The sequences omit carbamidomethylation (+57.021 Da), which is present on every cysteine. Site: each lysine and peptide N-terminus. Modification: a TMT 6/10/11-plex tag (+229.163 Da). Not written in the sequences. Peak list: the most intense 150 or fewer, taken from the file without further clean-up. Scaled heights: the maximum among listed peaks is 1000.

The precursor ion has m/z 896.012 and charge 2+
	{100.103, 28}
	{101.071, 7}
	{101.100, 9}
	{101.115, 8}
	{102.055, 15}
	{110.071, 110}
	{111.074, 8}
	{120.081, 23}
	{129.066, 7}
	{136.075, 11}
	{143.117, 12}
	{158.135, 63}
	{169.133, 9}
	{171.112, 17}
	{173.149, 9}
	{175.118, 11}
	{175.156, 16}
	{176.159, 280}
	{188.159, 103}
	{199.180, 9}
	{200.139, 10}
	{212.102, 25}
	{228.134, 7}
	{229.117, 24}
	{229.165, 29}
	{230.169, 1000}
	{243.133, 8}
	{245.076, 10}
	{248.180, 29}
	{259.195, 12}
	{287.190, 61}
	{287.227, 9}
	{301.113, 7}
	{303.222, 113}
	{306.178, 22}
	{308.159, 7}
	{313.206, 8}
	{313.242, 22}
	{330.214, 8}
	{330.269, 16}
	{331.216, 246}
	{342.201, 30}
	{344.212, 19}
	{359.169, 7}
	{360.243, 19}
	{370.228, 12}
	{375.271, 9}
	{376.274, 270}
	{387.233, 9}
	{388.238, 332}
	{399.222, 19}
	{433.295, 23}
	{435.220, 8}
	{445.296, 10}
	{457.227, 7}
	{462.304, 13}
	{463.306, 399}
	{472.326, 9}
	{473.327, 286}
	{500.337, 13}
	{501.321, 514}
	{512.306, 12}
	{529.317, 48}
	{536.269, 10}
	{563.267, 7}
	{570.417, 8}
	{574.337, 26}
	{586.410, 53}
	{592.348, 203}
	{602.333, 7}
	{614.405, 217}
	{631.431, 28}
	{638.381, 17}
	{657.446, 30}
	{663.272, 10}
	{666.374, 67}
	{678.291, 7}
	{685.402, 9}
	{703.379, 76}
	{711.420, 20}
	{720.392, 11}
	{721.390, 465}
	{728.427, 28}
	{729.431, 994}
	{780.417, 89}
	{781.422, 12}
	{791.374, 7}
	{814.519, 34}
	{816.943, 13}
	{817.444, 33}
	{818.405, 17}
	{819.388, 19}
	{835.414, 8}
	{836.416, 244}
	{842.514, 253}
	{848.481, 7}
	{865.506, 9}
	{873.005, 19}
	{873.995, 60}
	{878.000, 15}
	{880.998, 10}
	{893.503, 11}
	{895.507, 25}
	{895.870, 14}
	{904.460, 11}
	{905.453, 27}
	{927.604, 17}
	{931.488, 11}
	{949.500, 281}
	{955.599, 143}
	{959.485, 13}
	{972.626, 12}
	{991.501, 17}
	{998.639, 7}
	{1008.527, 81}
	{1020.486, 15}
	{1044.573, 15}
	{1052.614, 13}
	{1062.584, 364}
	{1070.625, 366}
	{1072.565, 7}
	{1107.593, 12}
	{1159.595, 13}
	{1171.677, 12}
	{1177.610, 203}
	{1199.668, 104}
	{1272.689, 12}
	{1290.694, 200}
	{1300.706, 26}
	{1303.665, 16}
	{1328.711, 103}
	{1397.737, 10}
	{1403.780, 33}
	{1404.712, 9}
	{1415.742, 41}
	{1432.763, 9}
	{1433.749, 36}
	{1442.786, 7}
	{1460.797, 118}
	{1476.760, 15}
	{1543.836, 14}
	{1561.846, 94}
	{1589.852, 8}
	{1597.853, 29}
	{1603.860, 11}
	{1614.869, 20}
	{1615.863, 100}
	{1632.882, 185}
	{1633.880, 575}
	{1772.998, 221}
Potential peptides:
1. TGILDILDEESK (near certain)
Modified residues: only the fixed ones; Intensity explained: 71%; Protein: Uncharacterized protein (NEMVEDRAFT_v1g171362, A7SJR5); Position in protein: 493-504; Measured neutral mass: 1790.009 Da; Residues the ladder does not order: none
Annotated peaks: [(230.169, "cleaved tag"), (729.431, "b5"), (501.321, "b3"), (721.390, "y4"), (463.306, "y2"), (1070.625, "b8"), (1062.584, "y7"), (388.238, "b2"), (473.327, "a3"), (949.500, "y6"), (376.274, "y1"), (842.514, "b6"), (331.216, "b1"), (836.416, "y5"), (614.405, "b4"), (1177.610, "y8"), (592.348, "y3"), (1290.694, "y9"), (955.599, "b7"), (1460.797, "y11"), (303.222, "a1"), (1199.668, "b9"), (1328.711, "b10"), (703.379, "y4-H2O"), (586.410, "a4"), (1415.742, "b11"), (814.519, "a6"), (1403.780, "y10"), (342.201, "int(ILD)"), (1300.706, "a10"), (574.337, "y3-H2O"), (229.117, "int(LD)"), (711.420, "b5-H2O"), (399.222, "int(GILD)"), (819.388, "y5-NH3"), (360.243, "a2"), (171.112, "int(GI)"), (818.405, "y5-H2O"), (927.604, "a7"), (1044.573, "y7-H2O"), (102.055, "imm. E"), (1159.595, "y8-H2O"), (1052.614, "b8-H2O"), (143.117, "int(GI-CO)"), (370.228, "b2-H2O"), (1171.677, "a9"), (1272.689, "y9-H2O"), (931.488, "y6-H2O"), (445.296, "y2-H2O"), (1397.737, "b11-H2O"), (245.076, "int(DE)"), (1442.786, "y11-H2O"), (457.227, "int(DILD)")]

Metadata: The origin of the sample is Nematostella vectensis. The sample: material: decellularized mesoglea (extracellular matrix). Digested with trypsin. Instrument used: Q Exactive.